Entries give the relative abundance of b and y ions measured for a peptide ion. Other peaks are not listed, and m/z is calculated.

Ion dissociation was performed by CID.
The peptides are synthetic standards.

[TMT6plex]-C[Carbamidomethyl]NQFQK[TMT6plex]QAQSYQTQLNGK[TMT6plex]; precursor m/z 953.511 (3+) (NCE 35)
376.276 10 y1
390.201 7 b1
433.297 26 y2
504.244 7 b2
547.340 39 y3
632.302 33 b3
634.346 1 y9^2
660.424 41 y4
696.877 42 b7^2
698.375 1 y10^2
732.395 49 b8^2
733.894 10 y11^2
779.371 13 b4
788.483 33 y5
796.424 100 b9^2
797.923 13 y12^2
839.940 61 b10^2
889.530 75 y6
907.429 55 b5
921.472 61 b11^2
976.552 25 y13^2
985.501 88 b12^2
1017.589 27 y7
1036.025 47 b13^2
1040.581 14 y14^2
1100.054 74 b14^2
1114.115 18 y15^2
1156.597 44 b15^2
1178.145 5 y16^2
1180.652 24 y8
1213.618 32 b16^2
1235.166 19 y17^2
1242.129 11 b17^2
1264.687 10 b6
1267.684 35 y9
1392.746 8 b7
1395.743 13 y10
1463.783 7 b8
1466.780 13 y11
1591.842 5 b9
1594.839 5 y12
1678.874 2 b10
1841.937 2 b11
1969.995 2 b12

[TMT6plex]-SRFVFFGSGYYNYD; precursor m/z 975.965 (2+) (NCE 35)
473.303 4 b2
535.803 2 b7^2
579.319 3 b8^2
607.830 9 b9^2
620.372 4 b3
689.361 25 b10^2
719.440 13 b4
770.893 34 b11^2
794.299 2 y6
817.867 4 y13^2
827.914 75 b12^2
866.509 17 b5
881.331 4 y7
909.446 100 b13^2
938.353 13 y8
1013.577 13 b6
1070.599 5 b7
1085.421 2 y9
1157.630 5 b8
1214.652 7 b9
1232.490 3 y10
1377.715 13 b10
1540.779 8 b11
1634.727 1 y13
1654.822 3 b12

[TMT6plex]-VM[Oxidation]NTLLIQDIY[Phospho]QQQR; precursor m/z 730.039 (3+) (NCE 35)
216.122 2 y3^2
303.178 11 y2
329.239 3 b1
401.666 4 y5^2
431.236 19 y3
458.208 15 y6^2
476.274 3 b2
515.721 53 y7^2
559.295 25 y4
579.751 41 y8^2
590.317 6 b3
636.293 35 y9^2
691.365 23 b4
692.835 26 y10^2
749.377 4 y11^2
799.901 3 y12^2
802.324 71 y5
804.449 53 b5
856.922 4 y13^2
915.408 27 y6
917.533 95 b6
930.440 3 y14^2
1030.617 100 b7
1158.675 28 b8
1271.578 2 y9
1273.702 10 b9
1386.786 2 b10
1629.816 1 b11

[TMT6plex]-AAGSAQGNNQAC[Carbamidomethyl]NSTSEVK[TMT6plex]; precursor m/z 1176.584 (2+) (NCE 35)
372.244 15 b2
376.276 56 y1
429.266 25 b3
475.344 56 y2
516.298 41 b4
587.335 37 b5
604.387 36 y3
691.419 46 y4
715.394 75 b6
772.415 17 b7
792.466 33 y5
879.498 54 y6
883.420 2 y14^2
886.458 56 b8
918.939 3 y15^2
990.966 4 y17^2
993.541 52 y7
1000.501 53 b9
1026.484 14 y18^2
1128.560 93 b10
1153.572 100 y8
1199.597 55 b11
1224.609 95 y9
1352.668 33 y10
1359.627 41 b12
1466.711 50 y11
1473.670 40 b13
1560.702 20 b14
1580.754 21 y12
1637.775 96 y13
1661.750 24 b15
1748.782 22 b16
1765.834 21 y14
1836.871 16 y15
1877.825 29 b17
1923.903 10 y16
1976.893 49 b18
1980.924 13 y17

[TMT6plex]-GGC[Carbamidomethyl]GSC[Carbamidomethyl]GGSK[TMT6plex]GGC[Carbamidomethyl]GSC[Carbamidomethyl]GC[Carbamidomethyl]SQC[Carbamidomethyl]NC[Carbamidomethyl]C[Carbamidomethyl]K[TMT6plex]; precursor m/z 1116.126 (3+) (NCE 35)
344.213 3 b2
376.276 28 y1
485.709 2 y5^2
504.244 9 b3
536.306 37 y2
561.265 13 b4
593.254 3 y7^2
648.297 15 b5
683.834 26 b10^2
696.337 44 y3
701.780 2 y9^2
712.345 13 b11^2
740.855 24 b12^2
781.796 9 y10^2
808.328 27 b6
810.380 42 y4
820.871 26 b13^2
825.312 4 y11^2
849.382 24 b14^2
853.822 6 y12^2
865.349 25 b7
892.898 24 b15^2
922.371 17 b8
933.838 7 y13^2
962.348 13 y14^2
970.411 66 y5
972.913 29 b16^2
990.859 18 y15^2
1001.424 23 b17^2
1009.403 47 b9
1081.439 100 b18^2
1098.469 91 y6
1124.955 9 b19^2
1169.488 46 y16^2
1185.501 52 y7
1188.984 54 b20^2
1213.004 26 y17^2
1241.515 28 y18^2
1269.000 24 b21^2
1270.026 54 y19^2
1326.021 59 b22^2
1345.532 23 y8
1350.041 36 y20^2
1366.661 29 b10
1393.557 11 y21^2
1402.553 45 y9
1406.036 22 b23^2
1422.068 45 y22^2
1423.682 17 b11
1480.704 14 b12
1486.052 29 b24^2
1502.083 7 y23^2
1530.594 16 y24^2
1562.584 21 y10
1640.734 5 b13
1649.616 9 y11
1697.756 5 b14
1706.637 21 y12
1784.788 7 b15
1866.668 6 y13
1923.690 10 y14
1944.818 2 b16
1980.711 26 y15

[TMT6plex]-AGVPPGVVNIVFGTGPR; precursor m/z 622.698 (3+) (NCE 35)
272.172 15 y2
329.193 38 y3
430.241 23 y4
457.297 62 b3
480.767 8 y9^2
487.262 69 y5
530.301 12 y10^2
554.350 12 b4
579.835 8 y11^2
608.346 31 y12^2
634.331 65 y6
705.399 4 y14^2
708.424 12 b6
733.399 100 y7
754.933 8 y15^2
807.493 38 b7
846.483 12 y8
906.561 15 b8
960.526 12 y9
1020.604 12 b9
1059.595 4 y10
1133.688 4 b10

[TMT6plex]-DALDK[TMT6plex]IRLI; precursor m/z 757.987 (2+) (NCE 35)
345.197 9 b1
401.287 2 y3
416.234 7 b2
436.318 20 y5^2
493.832 2 y6^2
501.305 4 b5^2
514.371 3 y4
529.318 13 b3
557.847 4 b6^2
585.892 100 y8^2
635.898 30 b7^2
644.345 69 b4
692.440 12 b8^2
871.629 53 y5
986.656 6 y6
1001.603 3 b5
1099.740 4 y7
1114.687 2 b6
1170.777 12 y8

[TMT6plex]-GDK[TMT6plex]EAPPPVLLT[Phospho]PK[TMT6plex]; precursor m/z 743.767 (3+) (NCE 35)
376.276 17 y1
380.242 2 b3^2
384.217 1 y4^2
402.219 7 b2
444.763 11 b4^2
473.328 100 y2
480.282 16 b5^2
490.293 3 y6^2
528.808 21 b6^2
538.820 6 y7^2
577.335 10 b7^2
587.346 22 y8^2
625.861 4 b8^2
635.872 28 y9^2
654.343 4 y3
671.391 5 y10^2
675.395 32 b9^2
731.937 27 b10^2
735.912 10 y11^2
767.427 4 y4
788.479 9 b11^2
878.986 2 b12^2
880.511 3 y5
888.519 4 b4
914.541 6 y12^2
927.513 8 b13^2
959.556 35 b5
979.579 2 y6
1056.609 3 b6
1076.632 4 y7
1173.685 3 y8
1270.737 2 y9
1349.783 1 b9
1462.867 2 b10

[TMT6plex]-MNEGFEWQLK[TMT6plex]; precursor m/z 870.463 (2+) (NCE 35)
361.211 22 b1
376.276 77 y1
475.254 19 b2
489.360 93 y2
540.308 1 y6^2
604.296 60 b3
617.418 32 y3
661.318 14 b4
803.498 89 y4
808.386 37 b5
932.540 39 y5
937.429 100 b6
1079.609 14 y6
1123.508 26 b7
1136.630 74 y7
1251.567 51 b8
1265.673 14 y8
1364.651 46 b9
1379.716 41 y9

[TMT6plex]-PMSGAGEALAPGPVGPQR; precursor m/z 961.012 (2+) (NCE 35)
400.230 3 y3
439.746 3 y9^2
457.252 8 y4
458.263 11 b2
545.295 11 b3
556.320 2 y5
602.317 13 b4
653.373 7 y6
673.354 17 b5
710.394 5 y7
730.376 10 b6
732.384 3 y16^2
807.447 100 y8
859.418 39 b7
878.484 46 y9
930.455 40 b8
991.568 16 y10
1043.539 58 b9
1062.605 38 y11
1114.576 91 b10
1191.648 6 y12
1211.629 1 b11
1248.670 26 y13
1268.651 7 b12
1319.707 10 y14
1376.728 20 y15
1463.760 18 y16
1464.772 15 b14
1521.793 2 b15
1594.801 4 y17
1746.905 5 b17

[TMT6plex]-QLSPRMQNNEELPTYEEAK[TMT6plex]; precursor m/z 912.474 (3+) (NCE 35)
358.229 6 b1
376.276 11 y1
406.253 1 b5^2
447.313 14 y2
471.313 7 b2
533.785 6 y7^2
535.803 2 b7^2
558.345 9 b3
576.355 15 y3
590.327 2 y8^2
592.824 3 b8^2
649.845 5 b9^2
705.398 19 y4
714.367 23 b10^2
719.369 3 y10^2
778.888 100 b11^2
811.499 3 b5
833.412 2 y12^2
835.430 66 b12^2
868.461 14 y5
883.956 6 b13^2
897.441 2 y13^2
934.480 5 b14^2
969.509 7 y6
1016.012 8 b15^2
1066.562 69 y7
1070.598 2 b7
1080.533 15 b16^2
1089.539 11 y16^2
1133.055 11 y17^2
1145.055 19 b17^2
1179.646 13 y8
1180.573 15 b18^2
1189.597 18 y18^2
1308.688 6 y9
1427.726 2 b10
1437.731 1 y10
1556.769 6 b11
1665.817 3 y12
1669.853 10 b12